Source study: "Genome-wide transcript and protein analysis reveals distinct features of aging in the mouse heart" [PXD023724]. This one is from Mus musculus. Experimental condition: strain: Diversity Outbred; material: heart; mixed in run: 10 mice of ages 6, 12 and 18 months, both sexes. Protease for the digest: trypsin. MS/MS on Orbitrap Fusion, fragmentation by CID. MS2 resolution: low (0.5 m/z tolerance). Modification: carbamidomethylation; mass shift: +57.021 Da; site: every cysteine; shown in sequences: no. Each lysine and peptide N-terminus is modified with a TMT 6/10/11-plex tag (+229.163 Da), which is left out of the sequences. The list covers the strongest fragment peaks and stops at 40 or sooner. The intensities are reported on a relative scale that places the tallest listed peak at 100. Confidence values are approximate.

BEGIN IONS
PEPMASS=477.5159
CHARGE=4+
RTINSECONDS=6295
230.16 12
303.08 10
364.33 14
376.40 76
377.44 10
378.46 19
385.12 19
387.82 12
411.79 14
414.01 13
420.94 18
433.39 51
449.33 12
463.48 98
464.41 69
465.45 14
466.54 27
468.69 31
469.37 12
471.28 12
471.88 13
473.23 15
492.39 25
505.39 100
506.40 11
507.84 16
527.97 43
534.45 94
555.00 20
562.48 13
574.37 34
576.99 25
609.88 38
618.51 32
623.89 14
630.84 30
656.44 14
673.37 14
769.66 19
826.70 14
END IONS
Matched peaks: 376.40 [y1 +K] | 433.39 [y2 +G] | 534.45 [y3 +T] | 576.99 [y8++] | 471.28 [b2 +QL] | 618.51 [b3 +F] | 378.46 [b4++ +H] | 574.37 [b7++ +PE[Cation:Ca]Q] | 630.84 [b8++ +L] | 473.23 [p-H2O++++] | 377.44 [y1 isotope]
Top candidate: QLFHPEQLITGK and a calcium ion in place of two protons (+37.947 Da), position not fixed by the fragments
Confidence: fairly confident, 90%
Observed mass: 1906.034 Da